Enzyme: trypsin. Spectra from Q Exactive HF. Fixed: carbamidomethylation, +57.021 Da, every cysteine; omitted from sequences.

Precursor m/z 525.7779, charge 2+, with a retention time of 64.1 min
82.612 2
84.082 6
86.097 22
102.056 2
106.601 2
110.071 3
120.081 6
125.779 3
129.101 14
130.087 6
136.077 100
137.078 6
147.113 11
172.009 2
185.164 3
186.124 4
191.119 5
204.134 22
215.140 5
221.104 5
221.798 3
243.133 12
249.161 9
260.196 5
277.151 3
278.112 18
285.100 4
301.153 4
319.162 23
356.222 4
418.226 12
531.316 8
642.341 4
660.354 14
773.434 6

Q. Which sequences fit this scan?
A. GGYLELVDGK, probability 99%

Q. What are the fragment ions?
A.
imm(K-NH3) 84.082
imm(L/I) 86.097
imm(E) 102.056
y1-H2O 129.101
y1-NH3 130.087
imm(Y) 136.077
y1 147.113
y2-H2O 186.124
y2 204.134
internal-LE-CO 215.140
internal-LE 243.133
b3 278.112
y3-H2O 301.153
y3 319.162
y4 418.226
y5 531.316
y6-H2O 642.341
y6 660.354
y7 773.434